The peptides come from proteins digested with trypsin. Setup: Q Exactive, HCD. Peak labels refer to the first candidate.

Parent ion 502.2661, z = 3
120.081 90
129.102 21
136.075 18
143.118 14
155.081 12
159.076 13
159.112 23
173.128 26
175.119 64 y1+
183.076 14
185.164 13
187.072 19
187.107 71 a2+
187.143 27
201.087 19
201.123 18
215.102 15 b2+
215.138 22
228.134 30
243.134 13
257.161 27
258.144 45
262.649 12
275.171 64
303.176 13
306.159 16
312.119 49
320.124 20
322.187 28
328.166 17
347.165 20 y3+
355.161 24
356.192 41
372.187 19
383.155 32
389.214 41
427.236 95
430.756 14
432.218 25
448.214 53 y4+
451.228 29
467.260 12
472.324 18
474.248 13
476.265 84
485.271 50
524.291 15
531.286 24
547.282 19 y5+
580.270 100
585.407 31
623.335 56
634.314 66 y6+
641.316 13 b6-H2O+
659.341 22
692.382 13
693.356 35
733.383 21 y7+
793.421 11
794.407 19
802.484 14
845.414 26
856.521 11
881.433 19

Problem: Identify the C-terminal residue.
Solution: R, arginine.

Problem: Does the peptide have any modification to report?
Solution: No, there is none to report.

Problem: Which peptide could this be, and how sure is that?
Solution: DVETITLVSVTGDR, 0.99

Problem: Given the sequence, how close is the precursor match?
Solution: The error is -1.0 ppm, given a calculated m/z of 502.2666.

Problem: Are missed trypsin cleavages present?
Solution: Missed sites: 0.

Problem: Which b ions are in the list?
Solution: b2.

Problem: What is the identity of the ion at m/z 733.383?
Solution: m/z 733.383 = y7+; the last 7 residues (VSVTGDR), charge 1+.